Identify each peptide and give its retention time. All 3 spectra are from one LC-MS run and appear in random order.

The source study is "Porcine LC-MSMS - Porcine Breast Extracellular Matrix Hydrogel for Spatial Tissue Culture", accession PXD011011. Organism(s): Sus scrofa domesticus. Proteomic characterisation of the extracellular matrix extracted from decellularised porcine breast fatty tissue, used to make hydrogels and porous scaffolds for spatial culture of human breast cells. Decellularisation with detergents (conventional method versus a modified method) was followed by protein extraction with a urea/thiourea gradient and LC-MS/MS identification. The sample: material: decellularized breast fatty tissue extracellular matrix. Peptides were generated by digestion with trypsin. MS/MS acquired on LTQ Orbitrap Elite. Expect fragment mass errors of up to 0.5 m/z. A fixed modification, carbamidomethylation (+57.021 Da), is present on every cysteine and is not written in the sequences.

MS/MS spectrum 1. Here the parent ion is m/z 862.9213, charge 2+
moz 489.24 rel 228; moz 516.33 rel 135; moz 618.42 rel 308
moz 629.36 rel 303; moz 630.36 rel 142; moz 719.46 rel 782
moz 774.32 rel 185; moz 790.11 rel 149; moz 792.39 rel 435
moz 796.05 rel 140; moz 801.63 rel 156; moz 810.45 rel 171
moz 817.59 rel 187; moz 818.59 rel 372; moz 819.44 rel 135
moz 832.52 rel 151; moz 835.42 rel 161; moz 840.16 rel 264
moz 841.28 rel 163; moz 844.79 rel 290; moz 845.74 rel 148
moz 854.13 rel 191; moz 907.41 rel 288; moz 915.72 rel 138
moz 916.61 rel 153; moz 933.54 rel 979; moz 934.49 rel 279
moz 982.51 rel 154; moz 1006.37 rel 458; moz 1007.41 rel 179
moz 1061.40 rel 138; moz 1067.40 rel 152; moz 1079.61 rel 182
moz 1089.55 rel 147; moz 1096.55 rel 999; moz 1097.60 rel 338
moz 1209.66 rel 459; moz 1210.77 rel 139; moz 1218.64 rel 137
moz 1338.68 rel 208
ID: ASDLELYDVTENSLR
Chance of being right: 99%
Labelled peaks: 1096.55 [y9], 933.54 [y8], 719.46 [y6], 1209.66 [y10], 1006.37 [b9], 792.39 [b7], 818.59 [y7], 1097.60 [y9+i], 618.42 [y5], 629.36 [b6], 907.41 [b8], 934.49 [y8+i], 489.24 [y4], 1338.68 [y11], 854.13 [prec-18(2+)], 774.32 [b7-18], 1079.61 [y9-17 or a10], 1007.41 [b9+i], 1089.55 [b10-18], 630.36 [b6+i], 1210.77 [y10+i], 1218.64 [b11-18], 819.44 [y7+i], 516.33 [b5]
Recorded at 126.3 min

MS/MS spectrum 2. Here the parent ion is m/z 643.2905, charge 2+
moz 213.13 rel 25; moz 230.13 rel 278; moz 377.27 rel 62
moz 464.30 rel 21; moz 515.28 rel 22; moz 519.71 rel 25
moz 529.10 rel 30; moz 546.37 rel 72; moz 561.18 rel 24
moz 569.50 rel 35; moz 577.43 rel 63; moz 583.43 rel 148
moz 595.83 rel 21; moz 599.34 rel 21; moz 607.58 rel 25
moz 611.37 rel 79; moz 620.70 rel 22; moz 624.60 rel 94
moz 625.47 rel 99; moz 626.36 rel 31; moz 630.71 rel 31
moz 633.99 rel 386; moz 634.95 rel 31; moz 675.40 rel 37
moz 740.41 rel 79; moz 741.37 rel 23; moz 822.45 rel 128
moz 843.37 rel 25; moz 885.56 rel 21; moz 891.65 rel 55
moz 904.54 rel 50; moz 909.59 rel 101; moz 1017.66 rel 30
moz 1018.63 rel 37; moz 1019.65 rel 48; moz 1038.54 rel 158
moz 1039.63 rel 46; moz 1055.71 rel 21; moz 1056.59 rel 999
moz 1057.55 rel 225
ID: LPDGYEFSFPN
Chance of being right: 99%
Labelled peaks: 1056.59 [b9], 633.99 [prec-18(2+)], 230.13 [y2], 1038.54 [b9-18], 822.45 [b7], 909.59 [b8], 611.37 [y5], 740.41 [y6], 546.37 [b5], 377.27 [y3], 1039.63 [b9-18+i], 675.40 [b6], 213.13 [y2-17], 741.37 [y6+i], 885.56 [y7-18], 464.30 [y4]
Recorded at 142.9 min

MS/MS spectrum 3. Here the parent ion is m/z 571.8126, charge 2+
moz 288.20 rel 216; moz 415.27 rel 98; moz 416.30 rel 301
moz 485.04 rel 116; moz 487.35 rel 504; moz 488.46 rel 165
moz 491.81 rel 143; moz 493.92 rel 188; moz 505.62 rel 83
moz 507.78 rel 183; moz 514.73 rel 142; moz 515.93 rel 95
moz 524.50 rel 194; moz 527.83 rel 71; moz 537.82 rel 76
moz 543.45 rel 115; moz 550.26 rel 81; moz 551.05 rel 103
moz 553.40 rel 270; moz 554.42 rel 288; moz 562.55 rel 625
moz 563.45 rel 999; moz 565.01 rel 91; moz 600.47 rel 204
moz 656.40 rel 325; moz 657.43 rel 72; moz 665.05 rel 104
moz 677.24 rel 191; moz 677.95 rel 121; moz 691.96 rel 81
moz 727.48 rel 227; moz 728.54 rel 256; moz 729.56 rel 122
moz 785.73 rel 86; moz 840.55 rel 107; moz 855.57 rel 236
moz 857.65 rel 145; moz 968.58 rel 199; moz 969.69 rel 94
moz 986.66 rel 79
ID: GVEEQLAQLR
Chance of being right: 99%
Labelled peaks: 562.55 [prec-18(2+)], 487.35 [y4], 656.40 [b6], 416.30 [y3], 728.54 [y6], 855.57 [b8], 727.48 [b7], 288.20 [y2], 600.47 [y5], 968.58 [b9], 493.92 [y8(2+)], 488.46 [y4+i], 857.65 [y7], 729.56 [y6+i], 543.45 [y9(2+) or b5], 840.55 [y7-17], 415.27 [b4], 969.69 [b9+i], 986.66 [y8], 657.43 [b6+i]
Recorded at 99.4 min